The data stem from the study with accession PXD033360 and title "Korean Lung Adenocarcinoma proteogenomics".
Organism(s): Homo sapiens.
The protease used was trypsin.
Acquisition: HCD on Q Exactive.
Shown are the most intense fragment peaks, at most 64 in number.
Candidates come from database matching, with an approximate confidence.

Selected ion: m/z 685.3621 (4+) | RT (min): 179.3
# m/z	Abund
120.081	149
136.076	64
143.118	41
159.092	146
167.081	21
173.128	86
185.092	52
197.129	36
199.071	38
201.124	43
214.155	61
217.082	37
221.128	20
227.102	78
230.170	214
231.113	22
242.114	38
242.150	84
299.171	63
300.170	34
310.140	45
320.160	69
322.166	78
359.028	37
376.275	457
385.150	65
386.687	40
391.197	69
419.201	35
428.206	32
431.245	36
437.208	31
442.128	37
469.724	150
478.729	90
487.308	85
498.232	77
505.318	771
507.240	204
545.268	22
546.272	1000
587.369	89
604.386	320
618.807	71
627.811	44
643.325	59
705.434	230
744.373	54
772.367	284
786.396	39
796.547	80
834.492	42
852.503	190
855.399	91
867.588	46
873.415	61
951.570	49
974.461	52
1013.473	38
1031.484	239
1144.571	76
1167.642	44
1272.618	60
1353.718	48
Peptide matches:
1) [TMT6plex]-GGSDPETTGIQIWSEVFTVEK[TMT6plex], probability 0.99
Chemical formula: C117[13C]8H194N26[15N]2O40
Calculated mass: 2737.4216 Da
Mass error: -0.8 ppm
Share of listed intensity explained: 75%
Organism: Homo sapiens
Order taken from the database: G1-S3, S14-E15
Ions assigned:
- imm F, 120.081
- imm W, 159.092
- internal-TV-CO, 173.128
- internal-SE-H2O, 199.071
- internal-TV, 201.124
- internal-IQ-CO, 214.155
- internal-SE, 217.082
- internal-PE, 227.102
- cleaved tag, 230.170
- internal-IQ, 242.150
- internal-GIQ, 299.171
- internal-IW, 300.170
- y1, 376.275
- b3, 431.245
- y2-H2O, 487.308
- y2, 505.318
- b4, 546.272
- y3, 604.386
- b5, 643.325
- y4, 705.434
- a6, 744.373
- b6, 772.367
- y5-H2O, 834.492
- y5, 852.503
- b7-H2O, 855.399
- b7, 873.415
- y6, 951.570
- b8, 974.461
- b9-H2O, 1013.473
- b9, 1031.484
- b10, 1144.571
- y8, 1167.642
- b11, 1272.618
- y9, 1353.718